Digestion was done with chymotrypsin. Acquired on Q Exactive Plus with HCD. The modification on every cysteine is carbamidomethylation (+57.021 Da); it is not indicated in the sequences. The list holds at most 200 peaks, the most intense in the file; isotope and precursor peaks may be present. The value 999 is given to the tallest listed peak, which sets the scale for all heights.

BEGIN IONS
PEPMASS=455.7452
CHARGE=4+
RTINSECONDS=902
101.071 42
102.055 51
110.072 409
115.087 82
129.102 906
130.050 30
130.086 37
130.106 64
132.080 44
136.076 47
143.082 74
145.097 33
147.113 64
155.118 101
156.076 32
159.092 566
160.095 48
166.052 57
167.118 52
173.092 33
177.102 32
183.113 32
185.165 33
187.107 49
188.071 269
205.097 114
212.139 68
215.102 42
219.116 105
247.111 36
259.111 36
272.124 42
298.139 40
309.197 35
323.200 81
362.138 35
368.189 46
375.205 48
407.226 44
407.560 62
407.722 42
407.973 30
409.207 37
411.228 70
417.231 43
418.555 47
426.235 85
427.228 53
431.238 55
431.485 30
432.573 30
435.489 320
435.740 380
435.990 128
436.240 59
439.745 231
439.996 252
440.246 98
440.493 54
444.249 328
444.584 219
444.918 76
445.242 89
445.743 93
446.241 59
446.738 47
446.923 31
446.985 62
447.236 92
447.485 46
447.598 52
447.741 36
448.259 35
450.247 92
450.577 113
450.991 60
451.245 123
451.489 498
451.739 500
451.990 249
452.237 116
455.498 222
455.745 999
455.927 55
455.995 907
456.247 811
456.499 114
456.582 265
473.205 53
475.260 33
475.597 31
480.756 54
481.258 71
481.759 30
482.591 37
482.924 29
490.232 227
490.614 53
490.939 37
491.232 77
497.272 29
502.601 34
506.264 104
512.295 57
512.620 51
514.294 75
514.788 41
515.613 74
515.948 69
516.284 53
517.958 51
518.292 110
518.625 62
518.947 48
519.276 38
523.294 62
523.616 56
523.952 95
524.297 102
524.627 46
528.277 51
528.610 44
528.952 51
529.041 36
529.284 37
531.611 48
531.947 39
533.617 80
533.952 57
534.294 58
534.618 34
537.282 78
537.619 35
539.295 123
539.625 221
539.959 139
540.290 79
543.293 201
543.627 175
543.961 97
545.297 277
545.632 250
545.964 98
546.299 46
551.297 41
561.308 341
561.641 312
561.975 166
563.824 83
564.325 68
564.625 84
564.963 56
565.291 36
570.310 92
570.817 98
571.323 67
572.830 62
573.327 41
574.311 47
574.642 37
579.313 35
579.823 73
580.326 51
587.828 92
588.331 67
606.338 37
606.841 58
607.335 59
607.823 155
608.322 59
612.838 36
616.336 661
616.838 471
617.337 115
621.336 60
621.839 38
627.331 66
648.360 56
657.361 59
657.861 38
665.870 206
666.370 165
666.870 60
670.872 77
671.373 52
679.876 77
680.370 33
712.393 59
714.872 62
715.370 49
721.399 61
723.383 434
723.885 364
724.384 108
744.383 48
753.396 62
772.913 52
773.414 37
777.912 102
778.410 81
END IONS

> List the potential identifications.
KM[Oxidation]VDVGGQRSERKKW
Confidence in the match: 0.99
Other candidates: none

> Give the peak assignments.
| m/z | ion |
|---|---|
| 101.071 | imm Q |
| 102.055 | imm E |
| 159.092 | imm W |
| 160.095 | imm W M+1 |
| 205.097 | y1 |
| 212.139 | b2-64 |
| 259.111 | b2-17 |
| 272.124 | int DVG |
| 309.197 | y4(2+) |
| 362.138 | int M[Oxidation]VD |
| 375.205 | b3 |
| 411.228 | y10(3+) |
| 417.231 | y6(2+) |
| 426.235 | b4-64 |
| 439.745 | precursor-64(4+) |
| 439.996 | precursor-64(4+) M+1 |
| 440.246 | precursor-64(4+) M+2 |
| 440.493 | precursor-64(4+) M+3 |
| 444.249 | y11(3+) |
| 444.584 | y11(3+) M+1 |
| 444.918 | y11(3+) M+2 |
| 451.245 | precursor-18(4+) |
| 451.489 | precursor-17(4+) |
| 451.739 | precursor-17(4+) M+1 |
| 451.990 | precursor-17(4+) M+2 |
| 452.237 | precursor-17(4+) M+3 |
| 455.745 | precursor(4+) |
| 455.995 | precursor(4+) M+1 |
| 456.247 | precursor(4+) M+2 |
| 456.499 | precursor(4+) M+3 |
| 473.205 | b4-17 |
| 482.591 | y12(3+) |
| 482.924 | y12(3+) M+1 |
| 490.232 | b4 |
| 491.232 | b4 M+1 |
| 515.613 | y13(3+) |
| 515.948 | y13(3+) M+1 |
| 516.284 | y13(3+) M+2 |
| 529.284 | int RSER |
| 539.295 | b14(3+) |
| 539.625 | b14(3+) M+1 |
| 539.959 | b14(3+) M+2 |
| 540.290 | b14(3+) M+3 |
| 564.625 | y14(3+) |
| 564.963 | y14(3+) M+1 |
| 579.313 | y9-17(2+) |
| 587.828 | y9(2+) |
| 588.331 | y9(2+) M+1 |
| 607.335 | y10-18(2+) |
| 607.823 | y10-17(2+) |
| 608.322 | y10-17(2+) M+1 |
| 616.336 | y10(2+) |
| 616.838 | y10(2+) M+1 |
| 617.337 | y10(2+) M+2 |
| 657.361 | y11-17(2+) |
| 657.861 | y11-17(2+) M+1 |
| 665.870 | y11(2+) |
| 666.370 | y11(2+) M+1 |
| 666.870 | y11(2+) M+2 |
| 714.872 | y12-17(2+) |
| 715.370 | y12-17(2+) M+1 |
| 723.383 | y12(2+) |
| 723.885 | y12(2+) M+1 |
| 724.384 | y12(2+) M+2 |
| 744.383 | b13(2+) |
| 772.913 | y13(2+) |
| 773.414 | y13(2+) M+1 |